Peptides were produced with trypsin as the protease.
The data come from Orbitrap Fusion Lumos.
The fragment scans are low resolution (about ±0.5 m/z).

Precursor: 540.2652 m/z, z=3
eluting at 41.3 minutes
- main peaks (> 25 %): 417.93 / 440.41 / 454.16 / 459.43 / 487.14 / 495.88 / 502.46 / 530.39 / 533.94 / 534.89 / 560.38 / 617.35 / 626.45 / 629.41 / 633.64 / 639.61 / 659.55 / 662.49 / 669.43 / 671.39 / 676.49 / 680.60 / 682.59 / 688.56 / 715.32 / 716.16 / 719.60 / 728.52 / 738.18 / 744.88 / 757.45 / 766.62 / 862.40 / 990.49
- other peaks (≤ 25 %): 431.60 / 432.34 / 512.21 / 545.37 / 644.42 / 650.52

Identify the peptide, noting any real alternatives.
SGDQRGNFQVAHFR - 99%

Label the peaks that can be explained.
431.60 -> b8++ | 454.16 -> y11+++ | 459.43 -> y3+ | 495.88 -> b9++ | 530.39 -> y4+ | 545.37 -> b10++ | 629.41 -> y5+ | 680.60 -> y11++ | 715.32 -> b7+ | 738.18 -> y12++ | 757.45 -> y6+ | 766.62 -> y13++ | 862.40 -> b8+ | 990.49 -> b9+

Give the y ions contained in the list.
y3, y4, y5, y6, y11, y12 and y13.

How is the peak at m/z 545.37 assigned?
m/z 545.37: b10++, the first 10 residues (SGDQRGNFQV), charge 2+.